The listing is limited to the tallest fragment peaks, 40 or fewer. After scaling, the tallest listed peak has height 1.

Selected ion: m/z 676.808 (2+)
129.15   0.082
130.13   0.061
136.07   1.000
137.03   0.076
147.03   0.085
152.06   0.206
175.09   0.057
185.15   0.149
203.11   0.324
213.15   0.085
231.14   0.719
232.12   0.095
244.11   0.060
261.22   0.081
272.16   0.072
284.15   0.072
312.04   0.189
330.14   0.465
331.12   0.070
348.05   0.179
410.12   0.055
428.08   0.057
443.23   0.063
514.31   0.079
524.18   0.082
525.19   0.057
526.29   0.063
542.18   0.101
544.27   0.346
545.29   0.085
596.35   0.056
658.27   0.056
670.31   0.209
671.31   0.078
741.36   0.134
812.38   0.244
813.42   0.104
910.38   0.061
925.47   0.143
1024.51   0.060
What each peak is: y1-H2O (129.15), y1 (147.03), a2 (203.11), b2-H2O (213.15), b2 (231.14), y2-NH3 (244.11), y2 (261.22), b3-H2O (312.04), b3 (330.14), b4 (443.23), b5 (514.31), y5-H2O (526.29), y5 (544.27), y5 iso1 (545.29), y7-H3PO4 (670.31), y7-H3PO4 iso1 (671.31), y8-H3PO4 (741.36), y9-H3PO4 (812.38), y9-H3PO4 iso1 (813.42), y9 (910.38), y10-H3PO4 (925.47), y11-H3PO4 (1024.51)
Match: TEVLAAGS[+79.9663]PGENK (confident, 99%)
Modified residues: phosphorylation on S8 | Monoisotopic mass: 1351.6021 Da | Matched intensity: 60% | Bond coverage: 7 of 12 | From protein: Metal transporter CNNM2 (Cnnm2, Q3TWN3) | Precursor neutral mass: 1351.601 Da

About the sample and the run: The origin of the sample is Mus musculus. Instrument of acquisition: Orbitrap Fusion Lumos. The fragment scans are low resolution (about ±0.5 m/z).